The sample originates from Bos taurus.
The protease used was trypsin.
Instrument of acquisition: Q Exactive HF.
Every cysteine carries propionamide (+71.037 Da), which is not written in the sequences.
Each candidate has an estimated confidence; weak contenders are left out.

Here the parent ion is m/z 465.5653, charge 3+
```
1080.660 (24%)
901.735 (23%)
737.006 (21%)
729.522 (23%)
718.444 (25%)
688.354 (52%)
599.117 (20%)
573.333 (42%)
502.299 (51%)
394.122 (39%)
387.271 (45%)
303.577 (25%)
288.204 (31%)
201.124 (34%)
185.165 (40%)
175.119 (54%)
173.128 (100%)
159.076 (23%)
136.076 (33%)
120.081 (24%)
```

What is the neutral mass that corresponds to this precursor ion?
1393.674 Da, i.e. (m/z − 1.00728) × 3.

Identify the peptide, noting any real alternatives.
SIYDDIDADVLR
How sure: almost certain, 99%

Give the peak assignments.
173.13 a2; 175.12 y1; 688.35 y6; 502.30 y4; 387.27 y3; 573.33 y5; 394.12 internal YDD; 201.12 b2; 136.08 imm. Y; 288.20 y2

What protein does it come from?
ATP synthase F(1) complex subunit gamma, mitochondrial (ATP5F1C, P05631), residues 216 to 227.

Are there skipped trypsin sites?
It has none.